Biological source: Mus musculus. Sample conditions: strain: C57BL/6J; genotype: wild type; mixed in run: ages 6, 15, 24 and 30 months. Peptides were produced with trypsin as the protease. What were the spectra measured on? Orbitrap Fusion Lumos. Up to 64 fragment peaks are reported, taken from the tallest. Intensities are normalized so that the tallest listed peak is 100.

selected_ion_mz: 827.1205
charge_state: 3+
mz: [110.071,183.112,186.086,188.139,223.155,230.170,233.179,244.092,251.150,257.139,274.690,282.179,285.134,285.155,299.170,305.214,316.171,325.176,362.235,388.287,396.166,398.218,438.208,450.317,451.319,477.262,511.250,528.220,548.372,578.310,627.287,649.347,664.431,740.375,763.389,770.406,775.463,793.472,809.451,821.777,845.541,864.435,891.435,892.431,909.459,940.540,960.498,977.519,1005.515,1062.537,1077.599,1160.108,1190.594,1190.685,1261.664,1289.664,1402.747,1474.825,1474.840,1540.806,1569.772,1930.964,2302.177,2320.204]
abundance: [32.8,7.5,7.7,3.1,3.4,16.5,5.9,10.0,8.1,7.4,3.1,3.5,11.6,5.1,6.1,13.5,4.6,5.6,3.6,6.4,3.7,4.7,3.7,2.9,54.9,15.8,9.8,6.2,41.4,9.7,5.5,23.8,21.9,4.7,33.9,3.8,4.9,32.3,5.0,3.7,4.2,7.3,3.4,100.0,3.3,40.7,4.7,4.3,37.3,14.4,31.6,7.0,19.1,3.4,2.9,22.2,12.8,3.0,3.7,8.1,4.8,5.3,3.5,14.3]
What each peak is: 892.431 [b6], 451.319 [y1], 940.540 [y5], 1005.515 [b7], 763.389 [b5], 110.071 [imm(H)], 793.472 [y4], 1077.599 [y6], 649.347 [b4], 1289.664 [b10], 664.431 [y3], 1190.594 [b9], 477.262 [b2], 1062.537 [b8], 305.214 [intact tag], 1402.747 [b11], 285.134 [internal-HF], 244.092 [internal-NE], 578.310 [b3], 251.150 [internal-LH], 186.086 [internal-AN], 257.139 [internal-HF-CO], 864.435 [a6], 528.220 [internal-HFEN], 299.170 [internal-IGQ], 285.155 [internal-GQV], 775.463 [y4-H2O], 398.218 [internal-LHF], 977.519 [a7], 770.406 [b12²⁺], 1474.840 [y10], 362.235 [b1], 1190.685 [y7], 223.155 [internal-LH-CO], 1261.664 [a10]
Candidates, best first:
1. [TMTpro]-GDTANEIGQVLHFENVK[TMTpro], probability 99%
Elemental formula: C97[13C]14H177N25[15N]4O34; Calculated monoisotopic mass: 2478.3364 Da; Mass error: +1.3 ppm; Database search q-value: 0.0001; Source protein: Serpin B5 (Serpinb5, P70124); Protein positions: 48-64; Measured neutral mass: 2478.340 Da; Residues the ladder does not order: N15-V16